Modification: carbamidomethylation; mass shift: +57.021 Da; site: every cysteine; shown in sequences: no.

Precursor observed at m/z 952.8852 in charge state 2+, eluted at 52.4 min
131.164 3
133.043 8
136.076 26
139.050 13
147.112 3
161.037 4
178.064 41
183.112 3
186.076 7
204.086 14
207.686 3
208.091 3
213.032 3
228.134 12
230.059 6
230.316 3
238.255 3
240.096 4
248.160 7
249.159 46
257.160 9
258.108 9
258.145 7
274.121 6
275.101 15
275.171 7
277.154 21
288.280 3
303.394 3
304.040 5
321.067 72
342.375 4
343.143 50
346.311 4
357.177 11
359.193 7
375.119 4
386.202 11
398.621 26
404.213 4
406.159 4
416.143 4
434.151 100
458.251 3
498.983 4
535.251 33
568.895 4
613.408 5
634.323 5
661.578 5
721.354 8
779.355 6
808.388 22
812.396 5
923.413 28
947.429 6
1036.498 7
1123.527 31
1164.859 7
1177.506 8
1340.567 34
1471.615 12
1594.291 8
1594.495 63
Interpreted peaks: y1 +K (147.112); y2 +Q (275.171); y3 +E (404.213); y4 +M (535.251); y5 +V (634.323); y6 +S (721.354); y7 +S (808.388); y8 +D (923.413); y9 +I (1036.498); y10 +S (1123.527); y12 +GC (1340.567); y13 +M (1471.615); b2 +CC (321.067); b3 +L (434.151); y2-H2O (257.160); y2-NH3 (258.145); y3-H2O (386.202); b3-H2O (416.143); a1 (133.043); a3 (406.159); EQ-H2O internal (240.096); EQ internal (258.108); CL internal (274.121)
Ranking:
1. CCLMGCSIDSSVMEQK | almost certain
PTMs: only the fixed ones
Precursor mass error: -2.5 ppm
Matched intensity: 47%
Backbone bonds with an ion: 13 of 15
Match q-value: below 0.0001
Precursor neutral mass: 1903.756 Da
Order not shown by the fragments: G5-C6

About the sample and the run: Species sampled: Schistosoma mansoni. Conditions of this sample: material: esophageal fragment of adult worm; time: adult, 45 days after mouse infection. Peptides were generated by digestion with trypsin. What were the spectra measured on? Q Exactive HF.